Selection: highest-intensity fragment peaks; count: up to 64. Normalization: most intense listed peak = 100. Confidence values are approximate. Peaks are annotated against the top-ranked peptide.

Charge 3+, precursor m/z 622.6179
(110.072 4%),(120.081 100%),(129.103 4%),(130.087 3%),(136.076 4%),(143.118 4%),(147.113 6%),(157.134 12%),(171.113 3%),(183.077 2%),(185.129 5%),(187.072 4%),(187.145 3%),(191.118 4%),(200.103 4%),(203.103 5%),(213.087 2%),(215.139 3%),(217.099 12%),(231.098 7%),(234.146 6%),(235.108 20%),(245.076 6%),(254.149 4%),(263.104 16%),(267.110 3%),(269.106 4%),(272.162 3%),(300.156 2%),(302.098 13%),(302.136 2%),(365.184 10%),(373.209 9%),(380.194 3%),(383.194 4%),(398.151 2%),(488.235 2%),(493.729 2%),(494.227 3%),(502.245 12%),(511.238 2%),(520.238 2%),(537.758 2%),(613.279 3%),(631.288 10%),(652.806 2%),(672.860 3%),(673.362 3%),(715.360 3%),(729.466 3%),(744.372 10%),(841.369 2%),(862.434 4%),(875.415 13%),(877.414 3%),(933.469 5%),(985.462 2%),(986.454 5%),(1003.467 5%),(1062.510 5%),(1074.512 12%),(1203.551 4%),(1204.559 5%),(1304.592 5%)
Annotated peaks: imm. H (110.072); imm. F (120.081); y1-H2O (129.103); y1-NH3 (130.087); int. GL-CO (143.118); y1 (147.113); int. GL (171.113); int. EG (187.072); int. LT-CO (187.145); int. AQ (200.103); int. TE-CO (203.103); int. TE-H2O (213.087); int. LT (215.139); int. TE (231.098); y2 (234.146); a2 (235.108); int. DE (245.076); int. GLT-H2O (254.149); b2 (263.104); int. EH (267.110); int. HM (269.106); int. GLT (272.162); int. EGL (300.156); int. DEG (302.098); int. TEA (302.136); y3 (365.184); int. IEH (380.194); int. EHM (398.151); y8-NH3^2 (493.729); y4 (502.245); int. MIEH (511.238); y9^2 (537.758); y5-H2O (613.279); y5 (631.288); y11^2 (652.806); y6 (744.372); y7 (875.415); y8-H2O (985.462); y8-NH3 (986.454); y8 (1003.467); y9 (1074.512); y10 (1203.551); y10 13C (1204.559); y11 (1304.592)
Peptide: FDEGLTEAQMIEHMSK
P(correct): 0.99
Formula: C79H124N20O28S2
Calculated monoisotopic mass: 1864.8335 Da
Precursor mass error: -0.9 ppm
Matched intensity: 79%
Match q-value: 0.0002
Measured neutral mass: 1864.832 Da
Order taken from the database: F1-D2, E3-L5

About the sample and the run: The digest was prepared with trypsin. Fragmentation method: HCD.